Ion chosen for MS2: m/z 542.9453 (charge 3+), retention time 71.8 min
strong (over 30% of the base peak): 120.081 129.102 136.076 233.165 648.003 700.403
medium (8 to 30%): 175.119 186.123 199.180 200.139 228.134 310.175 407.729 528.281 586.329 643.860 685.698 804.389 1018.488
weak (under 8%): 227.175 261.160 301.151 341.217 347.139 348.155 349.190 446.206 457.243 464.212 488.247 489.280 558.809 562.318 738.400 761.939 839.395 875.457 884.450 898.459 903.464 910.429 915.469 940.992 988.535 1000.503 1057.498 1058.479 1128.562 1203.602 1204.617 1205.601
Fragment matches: imm F (120.081), a2 (233.165), y1-H2O (129.102), imm Y (136.076), y2 (310.175), y8 (1018.488), y6 (804.389), y4 (528.281), b2 (261.160), internal-YGKD (464.212), y7 (903.464), y3 (457.243), internal-FEA (348.155), y10 (1203.602), internal-GKD (301.151), y9-H2O (1128.562)
Best hit: FIYGKDVFEAFYK, 99%
Modifications: none
Chemical formula: C82H111N15O20
Error: +0.7 ppm
Intensity explained: 48%
Bond coverage: 8 of 12
From protein: Cullin-4B (Cul4b, A2A432)
Protein positions: 653-665
Taxon: Mus musculus
Order taken from the database: F1-I2, G4-K5, F8-E9, Y12-K13

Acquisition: Organism(s): Mus musculus. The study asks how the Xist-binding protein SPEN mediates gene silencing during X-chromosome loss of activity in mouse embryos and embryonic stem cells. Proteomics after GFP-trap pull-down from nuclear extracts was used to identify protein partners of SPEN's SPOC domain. Conditions of this sample: material: nuclear extract; extract: GFP-trap immunoprecipitate. Digestion of the proteins employed trypsin. Mass spectrometer: Q Exactive HF-X. Fragmentation method: HCD.